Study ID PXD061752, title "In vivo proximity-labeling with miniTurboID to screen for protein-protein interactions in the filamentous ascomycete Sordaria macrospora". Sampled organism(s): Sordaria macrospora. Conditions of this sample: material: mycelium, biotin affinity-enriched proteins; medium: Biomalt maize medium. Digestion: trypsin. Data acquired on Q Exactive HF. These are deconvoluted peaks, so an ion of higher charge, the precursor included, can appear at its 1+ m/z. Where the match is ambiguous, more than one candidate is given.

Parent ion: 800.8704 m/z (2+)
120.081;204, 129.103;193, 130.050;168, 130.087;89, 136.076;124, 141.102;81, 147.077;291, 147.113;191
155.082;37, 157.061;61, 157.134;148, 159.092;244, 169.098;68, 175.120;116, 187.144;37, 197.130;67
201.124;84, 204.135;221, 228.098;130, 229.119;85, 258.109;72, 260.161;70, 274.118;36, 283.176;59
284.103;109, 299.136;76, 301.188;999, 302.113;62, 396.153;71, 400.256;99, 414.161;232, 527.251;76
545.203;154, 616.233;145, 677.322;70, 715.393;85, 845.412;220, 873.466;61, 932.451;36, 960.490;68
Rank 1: [Formyl]-SWQDAVQDGWVPGK - 85%
Molecular formula: C72H101N19O23 | Mass error: -3.4 ppm | Bonds covered: 7 of 13 | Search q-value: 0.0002 | Protein's organism: Sordaria macrospora
Matched peaks:
120.081;204 "unknown", 129.103;193 "y1-H2O", 130.050;168 "unknown", 130.087;89 "y1-NH3", 136.076;124 "unknown", 141.102;81 "unknown", 147.077;291 "unknown", 147.113;191 "y1"
155.082;37 "internal PG", 157.061;61 "unknown", 157.134;148 "unknown", 159.092;244 "imm(W)", 169.098;68 "unknown", 175.120;116 "unknown", 187.144;37 "unknown", 197.130;67 "internal VP"
201.124;84 "unknown", 204.135;221 "y2", 228.098;130 "unknown", 229.119;85 "unknown", 258.109;72 "unknown", 260.161;70 "unknown", 274.118;36 "a2", 283.176;59 "y3-H2O"
284.103;109 "b2-H2O", 299.136;76 "unknown", 301.188;999 "y3", 302.113;62 "b2", 396.153;71 "unknown", 400.256;99 "y4", 414.161;232 "unknown", 527.251;76 "unknown"
545.203;154 "b4", 616.233;145 "b5", 677.322;70 "unknown", 715.393;85 "unknown", 845.412;220 "unknown", 873.466;61 "unknown", 932.451;36 "unknown", 960.490;68 "unknown"